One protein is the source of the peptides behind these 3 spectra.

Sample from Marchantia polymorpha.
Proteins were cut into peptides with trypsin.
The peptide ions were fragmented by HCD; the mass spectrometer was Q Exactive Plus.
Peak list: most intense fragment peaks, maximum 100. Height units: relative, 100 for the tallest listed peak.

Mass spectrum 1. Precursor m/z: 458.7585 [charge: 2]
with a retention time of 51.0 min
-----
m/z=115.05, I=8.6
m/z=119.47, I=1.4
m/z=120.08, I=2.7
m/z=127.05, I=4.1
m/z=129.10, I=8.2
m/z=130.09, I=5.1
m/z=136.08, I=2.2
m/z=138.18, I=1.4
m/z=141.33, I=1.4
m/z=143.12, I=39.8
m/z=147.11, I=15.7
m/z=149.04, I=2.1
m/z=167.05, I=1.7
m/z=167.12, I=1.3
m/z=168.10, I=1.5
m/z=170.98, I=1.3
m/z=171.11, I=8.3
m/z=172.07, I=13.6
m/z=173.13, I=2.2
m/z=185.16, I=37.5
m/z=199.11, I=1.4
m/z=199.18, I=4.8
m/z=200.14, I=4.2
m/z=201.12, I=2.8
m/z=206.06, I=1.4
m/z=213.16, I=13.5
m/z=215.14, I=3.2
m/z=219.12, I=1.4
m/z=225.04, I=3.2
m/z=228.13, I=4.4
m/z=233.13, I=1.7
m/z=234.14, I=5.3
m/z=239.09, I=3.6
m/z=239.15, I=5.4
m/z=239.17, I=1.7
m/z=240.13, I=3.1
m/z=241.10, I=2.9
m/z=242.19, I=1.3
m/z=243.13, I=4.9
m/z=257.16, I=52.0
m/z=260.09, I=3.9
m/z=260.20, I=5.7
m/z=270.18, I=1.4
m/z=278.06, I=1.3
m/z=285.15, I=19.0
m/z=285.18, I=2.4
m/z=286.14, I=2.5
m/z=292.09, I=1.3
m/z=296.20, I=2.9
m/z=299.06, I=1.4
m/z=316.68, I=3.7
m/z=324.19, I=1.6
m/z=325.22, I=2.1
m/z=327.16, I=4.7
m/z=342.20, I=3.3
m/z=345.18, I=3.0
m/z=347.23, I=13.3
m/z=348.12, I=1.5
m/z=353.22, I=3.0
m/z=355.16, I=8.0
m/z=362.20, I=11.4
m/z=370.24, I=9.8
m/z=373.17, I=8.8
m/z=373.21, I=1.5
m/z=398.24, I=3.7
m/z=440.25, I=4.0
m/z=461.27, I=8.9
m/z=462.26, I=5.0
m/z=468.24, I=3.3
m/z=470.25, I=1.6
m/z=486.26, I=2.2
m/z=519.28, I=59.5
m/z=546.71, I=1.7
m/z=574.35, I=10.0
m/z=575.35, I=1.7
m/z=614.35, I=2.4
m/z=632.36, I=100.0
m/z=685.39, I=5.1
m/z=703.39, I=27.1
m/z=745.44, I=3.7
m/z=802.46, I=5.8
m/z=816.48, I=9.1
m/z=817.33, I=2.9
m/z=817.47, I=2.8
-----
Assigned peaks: 147.11 is y1, 260.20 is y2, 347.23 is y3, 462.26 is y4, 519.28 is y5, 632.36 is y6, 316.68 is y6^2, 745.44 is y7, 802.46 is y8, 115.05 is b2, 172.07 is b3, 285.15 is b4, 398.24 is b5, 129.10 is y1-18, 130.09 is y1-17, 614.35 is y6-18, 257.16 is a4, 370.24 is a5, 143.12 is internal-GI-28, 171.11 is internal-GI, 173.13 is internal-SI-28, 201.12 is internal-SI, 228.13 is internal-GGI, 260.09 is internal-GDS, 286.14 is internal-LGD, 373.17 is internal-LGDS
Peptide: GGGILGDSIK
Posterior probability: 0.99

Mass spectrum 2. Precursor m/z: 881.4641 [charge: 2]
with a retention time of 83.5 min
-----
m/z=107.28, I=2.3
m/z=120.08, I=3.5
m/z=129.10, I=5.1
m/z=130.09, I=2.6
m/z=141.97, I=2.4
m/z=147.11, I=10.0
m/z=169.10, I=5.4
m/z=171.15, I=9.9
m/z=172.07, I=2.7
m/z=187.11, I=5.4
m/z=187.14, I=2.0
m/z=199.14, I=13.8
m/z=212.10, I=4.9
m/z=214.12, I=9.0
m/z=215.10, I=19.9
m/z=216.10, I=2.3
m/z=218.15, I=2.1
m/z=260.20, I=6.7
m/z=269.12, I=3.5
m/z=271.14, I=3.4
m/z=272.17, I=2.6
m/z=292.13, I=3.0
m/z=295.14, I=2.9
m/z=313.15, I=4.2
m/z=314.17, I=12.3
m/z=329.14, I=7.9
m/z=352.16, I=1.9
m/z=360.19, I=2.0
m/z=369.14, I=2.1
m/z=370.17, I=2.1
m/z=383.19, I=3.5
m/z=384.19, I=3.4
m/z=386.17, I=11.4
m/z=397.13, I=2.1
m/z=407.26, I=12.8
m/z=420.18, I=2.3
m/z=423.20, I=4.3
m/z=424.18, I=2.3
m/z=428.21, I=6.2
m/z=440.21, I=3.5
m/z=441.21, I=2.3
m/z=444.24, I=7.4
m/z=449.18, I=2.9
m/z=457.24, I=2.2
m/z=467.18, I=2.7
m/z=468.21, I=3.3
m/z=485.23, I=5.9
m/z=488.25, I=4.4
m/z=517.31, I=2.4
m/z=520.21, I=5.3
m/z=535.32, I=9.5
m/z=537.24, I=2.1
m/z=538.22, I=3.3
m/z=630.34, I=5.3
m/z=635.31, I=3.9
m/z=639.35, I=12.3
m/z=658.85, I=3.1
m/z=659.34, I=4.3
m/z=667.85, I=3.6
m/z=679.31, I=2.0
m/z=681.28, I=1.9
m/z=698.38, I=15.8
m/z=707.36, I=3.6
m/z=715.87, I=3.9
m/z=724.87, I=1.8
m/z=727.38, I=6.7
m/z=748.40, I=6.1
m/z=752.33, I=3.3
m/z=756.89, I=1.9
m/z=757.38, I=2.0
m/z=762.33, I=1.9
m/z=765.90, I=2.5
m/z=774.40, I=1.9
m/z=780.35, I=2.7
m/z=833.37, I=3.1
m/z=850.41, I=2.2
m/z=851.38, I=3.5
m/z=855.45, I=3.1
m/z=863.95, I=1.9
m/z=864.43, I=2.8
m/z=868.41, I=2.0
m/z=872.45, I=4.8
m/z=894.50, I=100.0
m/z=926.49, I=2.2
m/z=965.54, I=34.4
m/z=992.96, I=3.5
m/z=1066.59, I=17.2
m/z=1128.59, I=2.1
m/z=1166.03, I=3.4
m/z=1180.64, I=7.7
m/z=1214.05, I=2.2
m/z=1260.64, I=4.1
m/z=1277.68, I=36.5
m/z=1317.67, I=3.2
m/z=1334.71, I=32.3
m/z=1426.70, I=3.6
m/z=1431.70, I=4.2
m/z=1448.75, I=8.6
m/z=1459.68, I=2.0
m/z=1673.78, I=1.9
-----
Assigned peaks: 147.11 is y1, 260.20 is y2, 407.26 is y3, 535.32 is y4, 698.38 is y5, 894.50 is y7, 965.54 is y8, 1066.59 is y9, 1180.64 is y10, 1277.68 is y11, 639.35 is y11^2, 1334.71 is y12, 667.85 is y12^2, 1448.75 is y13, 724.87 is y13^2, 774.40 is y14^2, 215.10 is b2, 314.17 is b3, 428.21 is b4, 485.23 is b5, 868.41 is b9, 129.10 is y1-18, 130.09 is y1-17, 517.31 is y4-18, 630.34 is y11-18^2, 1317.67 is y12-17, 658.85 is y12-18^2, 659.34 is y12-17^2, 715.87 is y13-18^2, 765.90 is y14-17^2, 468.21 is b5-17, 780.35 is b8-17, 850.41 is b9-18, 851.38 is b9-17, 187.11 is a2, 457.24 is a5, 872.45 is p-18^2, 169.10 is internal-AP, 172.07 is internal-NG, 212.10 is internal-PN, 214.12 is internal-VN, 216.10 is internal-NT, 269.12 is internal-NGP, 271.14 is internal-VNG, 292.13 is internal-YQ, 295.14 is internal-PNT-18, 313.15 is internal-PNT, 329.14 is internal-DVN, 360.19 is internal-PVY, 370.17 is internal-GPNT, 384.19 is internal-PNTA, 386.17 is internal-DVNG, 488.25 is internal-PVYQ, 748.40 is internal-PVYQFL, 120.08 is Imm-F
Peptide: VDVNGPNTAPVYQFLK
Posterior probability: 0.99

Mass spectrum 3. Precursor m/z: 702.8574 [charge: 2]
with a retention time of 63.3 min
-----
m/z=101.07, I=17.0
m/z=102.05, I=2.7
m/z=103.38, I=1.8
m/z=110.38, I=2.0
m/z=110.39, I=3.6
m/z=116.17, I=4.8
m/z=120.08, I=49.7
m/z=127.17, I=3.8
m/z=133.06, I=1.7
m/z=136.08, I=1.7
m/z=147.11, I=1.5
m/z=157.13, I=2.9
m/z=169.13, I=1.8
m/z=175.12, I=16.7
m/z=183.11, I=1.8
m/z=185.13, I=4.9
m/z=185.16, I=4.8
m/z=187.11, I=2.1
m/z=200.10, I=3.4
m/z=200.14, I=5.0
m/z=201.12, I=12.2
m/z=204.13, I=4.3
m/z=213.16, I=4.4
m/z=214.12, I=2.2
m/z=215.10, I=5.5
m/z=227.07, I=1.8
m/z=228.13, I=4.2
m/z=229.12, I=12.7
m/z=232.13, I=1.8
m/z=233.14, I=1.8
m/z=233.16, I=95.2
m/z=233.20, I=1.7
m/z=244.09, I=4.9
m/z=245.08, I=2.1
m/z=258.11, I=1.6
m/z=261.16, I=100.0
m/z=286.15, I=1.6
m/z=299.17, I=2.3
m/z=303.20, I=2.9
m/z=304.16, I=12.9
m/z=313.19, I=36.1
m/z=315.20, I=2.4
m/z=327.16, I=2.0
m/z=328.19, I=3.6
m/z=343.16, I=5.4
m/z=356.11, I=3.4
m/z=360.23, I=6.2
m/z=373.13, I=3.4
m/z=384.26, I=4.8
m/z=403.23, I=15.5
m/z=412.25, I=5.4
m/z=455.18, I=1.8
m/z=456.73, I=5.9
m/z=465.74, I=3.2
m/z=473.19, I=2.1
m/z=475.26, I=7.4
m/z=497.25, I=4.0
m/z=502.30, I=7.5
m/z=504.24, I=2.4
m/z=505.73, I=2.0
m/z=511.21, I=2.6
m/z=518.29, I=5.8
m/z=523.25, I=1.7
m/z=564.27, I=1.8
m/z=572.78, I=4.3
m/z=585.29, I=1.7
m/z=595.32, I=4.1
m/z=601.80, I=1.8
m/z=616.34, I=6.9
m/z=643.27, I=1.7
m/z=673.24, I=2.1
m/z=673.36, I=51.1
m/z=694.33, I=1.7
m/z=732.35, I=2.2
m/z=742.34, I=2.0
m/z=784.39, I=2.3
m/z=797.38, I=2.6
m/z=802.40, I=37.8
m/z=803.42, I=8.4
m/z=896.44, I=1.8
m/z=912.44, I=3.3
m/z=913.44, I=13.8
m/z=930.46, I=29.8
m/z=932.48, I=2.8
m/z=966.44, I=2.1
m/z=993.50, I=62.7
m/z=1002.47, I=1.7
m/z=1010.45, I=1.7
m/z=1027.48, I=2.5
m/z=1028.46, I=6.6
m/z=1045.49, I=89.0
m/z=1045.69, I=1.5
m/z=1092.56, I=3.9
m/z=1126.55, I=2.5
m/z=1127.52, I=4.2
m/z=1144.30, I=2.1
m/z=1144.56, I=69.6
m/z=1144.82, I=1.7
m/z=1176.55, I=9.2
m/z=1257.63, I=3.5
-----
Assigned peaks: 175.12 is y1, 304.16 is y2, 403.23 is y3, 502.30 is y4, 616.34 is y5, 673.36 is y6, 802.40 is y7, 930.46 is y8, 465.74 is y8^2, 1045.49 is y9, 523.25 is y9^2, 1144.56 is y10, 572.78 is y10^2, 261.16 is b2, 360.23 is b3, 475.26 is b4, 732.35 is b6, 286.15 is y2-18, 784.39 is y7-18, 913.44 is y8-17, 456.73 is y8-18^2, 1027.48 is y9-18, 1028.46 is y9-17, 1126.55 is y10-18, 1127.52 is y10-17, 564.27 is y10-17^2, 233.16 is a2, 185.16 is internal-LV-28, 187.11 is internal-VD-28, 201.12 is internal-VE-28, 213.16 is internal-LV, 214.12 is internal-NV, 215.10 is internal-VD, 229.12 is internal-VE, 244.09 is internal-DQ, 258.11 is internal-QE, 313.19 is internal-NVV, 328.19 is internal-LVD, 343.16 is internal-VDQ, 373.13 is internal-DQE, 101.07 is Imm-Q, 102.05 is Imm-E, 120.08 is Imm-F
Peptide: FLVDQEGNVVER
Posterior probability: 0.99

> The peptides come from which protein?
Glutathione peroxidase (AXG93_146s1130, A0A176W7S3).

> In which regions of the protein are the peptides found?
VDVNGPNTAPVYQFLK (108-123), GGGILGDSIK (127-136), FLVDQEGNVVER (142-153).

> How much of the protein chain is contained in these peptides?
38 of 188 residues (20%).